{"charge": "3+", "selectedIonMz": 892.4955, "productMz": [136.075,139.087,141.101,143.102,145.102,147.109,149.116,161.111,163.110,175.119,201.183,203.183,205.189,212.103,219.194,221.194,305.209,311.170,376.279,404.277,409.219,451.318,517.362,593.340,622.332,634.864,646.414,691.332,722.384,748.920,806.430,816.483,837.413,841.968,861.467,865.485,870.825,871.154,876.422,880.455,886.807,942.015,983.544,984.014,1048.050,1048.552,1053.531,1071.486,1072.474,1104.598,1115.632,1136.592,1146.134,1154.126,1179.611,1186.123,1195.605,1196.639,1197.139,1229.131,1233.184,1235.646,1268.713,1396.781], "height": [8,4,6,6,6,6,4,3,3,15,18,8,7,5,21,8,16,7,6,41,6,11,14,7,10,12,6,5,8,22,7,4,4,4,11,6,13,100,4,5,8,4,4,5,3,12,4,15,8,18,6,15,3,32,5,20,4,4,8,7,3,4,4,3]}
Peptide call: [iTRAQ8plex]-VIEM[Oxidation]SLADLN[Deamidated]K[iTRAQ8plex]NEALAYR (80%) / [iTRAQ8plex]-VIEM[Oxidation]SLADLNK[iTRAQ8plex]N[Deamidated]EALAYR (20%)
Localization is not certain.
Source protein: Small ribosomal subunit protein eS1 (PHATRDRAFT_17545, B7FPM3)
Taxon: Phaeodactylum tricornutum
Observed mass: 2674.465 Da
Labelled peaks for the first candidate:
| m/z | ion |
|---|---|
| 136.075 | immonium Y |
| 175.119 | y1 |
| 376.279 | a1 |
| 404.277 | b1 |
| 409.219 | y3 |
| 517.362 | b2 |
| 593.340 | y5 |
| 634.864 | y8++ |
| 646.414 | b3 |
| 722.384 | y6 |
| 748.920 | y10++ |
| 806.430 | y11++ |
| 841.968 | y12++ |
| 871.154 | p-CH4SO+++ |
| 886.807 | p-NH3+++ |
| 942.015 | y14++ |
| 1104.598 | y17-CH4SO++ |
| 1136.592 | y17++ |
| 1179.611 | b8 |
| 1268.713 | y8 |

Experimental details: The sample comes from Phaeodactylum tricornutum. Sample details: material: cells. The proteins underwent trypsin digestion. Spectra were acquired on LTQ Orbitrap Velos.